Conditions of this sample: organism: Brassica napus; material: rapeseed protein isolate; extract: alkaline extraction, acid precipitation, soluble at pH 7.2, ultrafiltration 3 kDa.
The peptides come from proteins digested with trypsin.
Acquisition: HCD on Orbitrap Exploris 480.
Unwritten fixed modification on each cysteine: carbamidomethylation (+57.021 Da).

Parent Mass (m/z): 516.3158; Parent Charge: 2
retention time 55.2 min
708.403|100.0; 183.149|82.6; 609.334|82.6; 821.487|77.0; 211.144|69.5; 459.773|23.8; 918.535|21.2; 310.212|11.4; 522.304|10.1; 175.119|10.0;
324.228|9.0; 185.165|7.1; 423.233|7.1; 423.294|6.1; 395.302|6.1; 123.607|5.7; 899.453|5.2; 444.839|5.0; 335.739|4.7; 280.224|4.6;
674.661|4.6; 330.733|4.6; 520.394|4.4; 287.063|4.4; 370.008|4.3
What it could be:
#1 LPLVSVFTR | 0.99
Molecular formula: C49H82N12O12
Calculated mass: 1030.6175 Da
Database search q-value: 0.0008
Measured neutral mass: 1030.617 Da
Order not fixed by the main ion series: F7-T8
Matched peaks:
708.403|100.0 [y6]; 183.149|82.6 [a2]; 609.334|82.6 [y5]; 821.487|77.0 [y7]; 211.144|69.5 [b2]; 459.773|23.8 [y8++]; 918.535|21.2 [y8]; 310.212|11.4 [internal-PLV]; 522.304|10.1 [y4]; 175.119|10.0 [y1];
324.228|9.0 [b3]; 185.165|7.1 [n/a]; 423.233|7.1 [y3]; 423.294|6.1 [b4]; 395.302|6.1 [a4]; 123.607|5.7 [n/a]; 899.453|5.2 [n/a]; 444.839|5.0 [n/a]; 335.739|4.7 [n/a]; 280.224|4.6 [n/a];
674.661|4.6 [n/a]; 330.733|4.6 [n/a]; 520.394|4.4 [n/a]; 287.063|4.4 [n/a]; 370.008|4.3 [n/a]